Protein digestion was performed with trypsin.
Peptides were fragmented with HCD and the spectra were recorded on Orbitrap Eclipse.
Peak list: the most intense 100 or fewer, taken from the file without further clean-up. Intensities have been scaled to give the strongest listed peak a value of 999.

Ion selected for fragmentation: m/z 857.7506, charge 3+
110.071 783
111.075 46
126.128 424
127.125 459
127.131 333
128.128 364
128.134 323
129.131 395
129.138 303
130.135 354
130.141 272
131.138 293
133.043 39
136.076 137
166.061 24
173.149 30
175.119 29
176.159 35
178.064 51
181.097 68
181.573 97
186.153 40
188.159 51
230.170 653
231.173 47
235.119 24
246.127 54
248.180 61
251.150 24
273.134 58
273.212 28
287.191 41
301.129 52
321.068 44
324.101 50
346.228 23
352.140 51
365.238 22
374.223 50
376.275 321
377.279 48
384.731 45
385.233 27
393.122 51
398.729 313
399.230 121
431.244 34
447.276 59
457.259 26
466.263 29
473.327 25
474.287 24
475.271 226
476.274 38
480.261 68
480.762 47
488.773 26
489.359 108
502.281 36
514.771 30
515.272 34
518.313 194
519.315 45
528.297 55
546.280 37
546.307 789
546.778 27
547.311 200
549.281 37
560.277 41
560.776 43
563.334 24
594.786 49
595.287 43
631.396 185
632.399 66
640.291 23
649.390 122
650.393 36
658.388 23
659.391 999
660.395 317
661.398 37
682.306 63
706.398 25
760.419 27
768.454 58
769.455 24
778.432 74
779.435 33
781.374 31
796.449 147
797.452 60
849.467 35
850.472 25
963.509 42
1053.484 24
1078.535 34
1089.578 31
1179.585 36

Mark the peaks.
[(110.07, "immonium H"), (111.08, "immonium H M+1"), (126.13, "tag reporter"), (127.13, "tag reporter"), (127.13, "tag reporter"), (128.13, "tag reporter"), (128.13, "tag reporter"), (129.13, "tag reporter"), (129.14, "tag reporter"), (130.14, "tag reporter"), (130.14, "tag reporter"), (131.14, "tag reporter"), (133.04, "immonium C(cam)"), (136.08, "immonium Y"), (230.17, "intact tag"), (231.17, "intact tag M+1"), (251.15, "LH internal"), (273.13, "HY-CO internal"), (287.19, "b1"), (301.13, "HY internal"), (321.07, "C(cam)C(cam) internal"), (324.10, "YC(cam) internal"), (346.23, "a2"), (374.22, "b2"), (376.28, "y1"), (377.28, "y1 M+1"), (398.73, "b6++"), (399.23, "b6++ M+1"), (447.28, "a3"), (457.26, "b3-H2O"), (475.27, "b3"), (476.27, "b3 M+1"), (480.26, "b7++"), (480.76, "b7++ M+1"), (489.36, "y2"), (518.31, "a4"), (519.32, "a4 M+1"), (528.30, "b4-H2O"), (546.31, "b4"), (547.31, "b4 M+1"), (560.28, "b8++"), (560.78, "b8++ M+1"), (631.40, "a5"), (632.40, "a5 M+1"), (640.29, "b9++"), (649.39, "y3"), (650.39, "y3 M+1"), (659.39, "b5"), (660.40, "b5 M+1"), (661.40, "b5 M+2"), (760.42, "y4-H2O"), (768.45, "a6"), (769.46, "a6 M+1"), (778.43, "y4"), (779.44, "y4 M+1"), (796.45, "b6"), (797.45, "b6 M+1"), (849.47, "y5"), (850.47, "y5 M+1"), (963.51, "y6"), (1078.54, "y7"), (1179.59, "y8")]

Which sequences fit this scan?
(tmt)-GSTALHYC(cam)C(cam)LTDNAEC(cam)LK(tmt)
Match probability: 0.99

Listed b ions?
b1, b2, b3, b4, b5, b6, b7, b8 and b9.